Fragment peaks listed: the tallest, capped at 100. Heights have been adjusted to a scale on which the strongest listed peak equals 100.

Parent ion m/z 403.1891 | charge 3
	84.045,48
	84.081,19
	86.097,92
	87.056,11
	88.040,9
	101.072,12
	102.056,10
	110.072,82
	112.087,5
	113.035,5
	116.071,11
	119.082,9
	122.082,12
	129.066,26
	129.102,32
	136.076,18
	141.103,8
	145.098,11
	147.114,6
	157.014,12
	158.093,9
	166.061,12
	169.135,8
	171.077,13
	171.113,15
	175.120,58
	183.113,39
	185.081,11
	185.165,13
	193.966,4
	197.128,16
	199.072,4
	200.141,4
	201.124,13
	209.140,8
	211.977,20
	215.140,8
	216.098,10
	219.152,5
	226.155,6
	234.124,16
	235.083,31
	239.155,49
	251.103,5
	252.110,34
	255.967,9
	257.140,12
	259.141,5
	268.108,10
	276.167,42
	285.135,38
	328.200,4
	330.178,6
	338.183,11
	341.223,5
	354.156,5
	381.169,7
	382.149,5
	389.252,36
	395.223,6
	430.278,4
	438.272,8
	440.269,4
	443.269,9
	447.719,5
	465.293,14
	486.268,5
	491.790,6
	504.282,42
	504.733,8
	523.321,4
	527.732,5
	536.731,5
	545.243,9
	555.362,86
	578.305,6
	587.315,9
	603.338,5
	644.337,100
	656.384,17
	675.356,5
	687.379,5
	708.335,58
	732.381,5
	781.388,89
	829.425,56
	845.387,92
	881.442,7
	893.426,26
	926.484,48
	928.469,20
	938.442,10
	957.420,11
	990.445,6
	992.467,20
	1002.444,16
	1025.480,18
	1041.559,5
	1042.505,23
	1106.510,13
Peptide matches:
#1 TNFHGM(+15.99)DLTR, 99%
Mods: oxidation on M6; Formula: C50H78N16O17S; Calculated monoisotopic mass: 1206.5452 Da; Precursor mass error: +0.3 ppm; Intensity explained: 39%; From protein: Small ribosomal subunit protein eS1 (RPS3A, P61247); Protein positions: 98-107; Measured neutral mass: 1206.545 Da
Fragment annotation: 86.097 = immonium L/I, 87.056 = immonium N, 88.040 = immonium D, 110.072 = immonium H, 112.087 = immonium R-NH3, 158.093 = y1-NH3, 175.120 = y1, 199.072 = b2-NH3, 216.098 = b2, 259.141 = y2-NH3, 276.167 = y2, 389.252 = y3, 486.268 = y4-H2O, 504.282 = y4, 545.243 = y9-NH3(2+), 587.315 = y5-CH4SO, 644.337 = y6-CH4SO, 708.335 = y6, 845.387 = y7, 928.469 = y8-CH4SO, 992.467 = y8, 1042.505 = y9-CH4SO, 1106.510 = y9

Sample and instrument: In terms of species, the sample is from Homo sapiens. Prep note: protease digestion skipped. Recorded on orbitrap.